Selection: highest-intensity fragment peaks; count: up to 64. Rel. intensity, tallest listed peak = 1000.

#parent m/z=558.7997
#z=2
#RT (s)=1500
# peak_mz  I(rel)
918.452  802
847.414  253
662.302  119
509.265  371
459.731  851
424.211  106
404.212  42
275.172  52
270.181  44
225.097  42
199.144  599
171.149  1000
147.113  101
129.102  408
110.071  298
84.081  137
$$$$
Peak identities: 84.081: imm(K-NH3), 129.102: y1-H2O, 147.113: y1, 171.149: a2, 199.144: b2, 270.181: b3, 275.172: y3, 404.212: y4, 424.211: y8²⁺, 459.731: y9²⁺, 509.265: y10²⁺, 662.302: y6, 847.414: y8, 918.452: y9
What it could be:
1) VVAGKEEEGAK (prob. 0.99)
Precursor error: +2.3 ppm | Share of listed intensity explained: 93% | Backbone bonds with an ion: 7 of 10 | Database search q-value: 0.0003 | Protein match: Transcriptional accessory protein (yhgF, Q88R88) | Order not fixed by the main ion series: G4-K5, G9-A10

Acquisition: Sample source (organism): Pseudomonas putida KT2440. The sample: strain: PaW85 (KT2440 isogenic); material: whole cells; genotype: rluA deletion; medium: M9 glucose + casamino acids; time: mid-log phase. Cleaved with trypsin. The instrument was LTQ Orbitrap XL.